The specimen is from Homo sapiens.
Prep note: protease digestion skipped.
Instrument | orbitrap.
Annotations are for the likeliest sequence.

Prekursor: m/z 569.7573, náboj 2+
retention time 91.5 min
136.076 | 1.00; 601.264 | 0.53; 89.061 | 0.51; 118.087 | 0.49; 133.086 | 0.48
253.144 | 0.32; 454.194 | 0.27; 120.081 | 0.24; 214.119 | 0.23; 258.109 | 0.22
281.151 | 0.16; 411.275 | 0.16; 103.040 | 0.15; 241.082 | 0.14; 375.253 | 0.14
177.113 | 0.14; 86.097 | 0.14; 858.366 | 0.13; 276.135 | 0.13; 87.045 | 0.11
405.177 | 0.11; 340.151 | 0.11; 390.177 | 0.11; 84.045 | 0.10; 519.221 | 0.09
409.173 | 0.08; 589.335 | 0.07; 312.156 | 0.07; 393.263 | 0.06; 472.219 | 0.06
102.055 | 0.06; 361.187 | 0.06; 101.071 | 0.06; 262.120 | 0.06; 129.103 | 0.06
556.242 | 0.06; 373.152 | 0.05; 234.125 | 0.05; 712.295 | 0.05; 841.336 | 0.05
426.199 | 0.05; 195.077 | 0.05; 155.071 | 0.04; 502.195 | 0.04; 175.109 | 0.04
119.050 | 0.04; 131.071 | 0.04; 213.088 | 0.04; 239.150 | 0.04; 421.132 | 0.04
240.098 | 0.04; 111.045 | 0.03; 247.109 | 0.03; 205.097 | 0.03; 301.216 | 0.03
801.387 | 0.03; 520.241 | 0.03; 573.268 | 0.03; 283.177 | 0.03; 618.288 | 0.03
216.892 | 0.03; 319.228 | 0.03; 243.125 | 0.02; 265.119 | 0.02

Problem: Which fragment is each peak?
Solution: y1 +V = 118.087, y2 +Y = 281.151, b2 +(pyro)-QE = 241.082, b3 +V = 340.151, b4 +N = 454.194, b5 +F = 601.264, b7 +QE = 858.366, y4-H2O = 520.241, b6-NH3 = 712.295, b7-NH3 = 841.336, a1 = 84.045, a2 = 213.088, a3 = 312.156, a4 = 426.199, a5 = 573.268, int VN = 214.119, int NF-CO = 234.125, int QE-H2O = 240.098, int QE = 258.109, int NF = 262.120, int FQ = 276.135, int VNF = 361.187, int NFQ = 390.177, int FQE = 405.177, int NFQE = 519.221, Q immonium = 101.071, E immonium = 102.055, F immonium = 120.081, Y immonium = 136.076

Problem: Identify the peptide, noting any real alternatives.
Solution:
- (pyro)-QEVNFQEYV (0.99)

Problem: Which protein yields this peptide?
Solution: Protein S100-A6 (S100A6, P06703), residues 66 to 74.

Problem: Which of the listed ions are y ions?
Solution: y1 and y2.

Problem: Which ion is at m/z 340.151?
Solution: Identity of m/z 340.151: b3 - the first 3 residues (QEV), charge 1+.